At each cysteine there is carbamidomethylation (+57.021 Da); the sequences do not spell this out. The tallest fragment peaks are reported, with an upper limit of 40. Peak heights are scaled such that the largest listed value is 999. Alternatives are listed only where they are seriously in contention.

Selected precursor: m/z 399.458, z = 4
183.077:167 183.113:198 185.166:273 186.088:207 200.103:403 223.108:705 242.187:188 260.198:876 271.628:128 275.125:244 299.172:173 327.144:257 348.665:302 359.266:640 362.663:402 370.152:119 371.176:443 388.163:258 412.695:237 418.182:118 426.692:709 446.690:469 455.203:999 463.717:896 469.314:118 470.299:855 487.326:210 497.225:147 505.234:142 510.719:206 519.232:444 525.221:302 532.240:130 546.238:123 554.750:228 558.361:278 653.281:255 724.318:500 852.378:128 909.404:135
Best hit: SYHHQAQGQAQVLK
Match confidence: 99%
PTMs: none
Calculated mass: 1593.8012 Da
Protein match: Xanthine-guanine phosphoribosyltransferase (gpt, Q5LRI5)
Species: Ruegeria pomeroyi
Precursor neutral mass: 1593.803 Da
Ions assigned: 260.198 (y2), 359.266 (y3), 487.326 (y4), 558.361 (y5), 388.163 (b3), 525.221 (b4), 653.281 (b5), 327.144 (b5^2), 724.318 (b6), 362.663 (b6^2), 852.378 (b7), 426.692 (b7^2), 909.404 (b8), 455.203 (b8^2), 519.232 (b9^2), 554.750 (b10^2), 242.187 (y2-H2O), 469.314 (y4-H2O), 470.299 (y4-NH3), 370.152 (b3-H2O), 418.182 (b7-NH3^2), 446.690 (b8-NH3^2), 510.719 (b9-NH3^2), 546.238 (b10-NH3^2), 223.108 (a2), 497.225 (a4), 186.088 (internal QG), 200.103 (internal QA), 275.125 (internal HH), 299.172 (internal AQV)

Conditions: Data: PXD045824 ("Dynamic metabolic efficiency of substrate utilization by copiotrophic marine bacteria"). Species listed for the study: Alteromonas macleodii and Ruegeria pomeroyi DSS-3. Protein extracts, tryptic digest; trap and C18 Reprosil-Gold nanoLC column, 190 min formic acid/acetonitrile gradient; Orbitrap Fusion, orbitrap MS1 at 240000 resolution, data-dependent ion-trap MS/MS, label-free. Protease for the digest: trypsin. Mass spectrometer used: Orbitrap Fusion.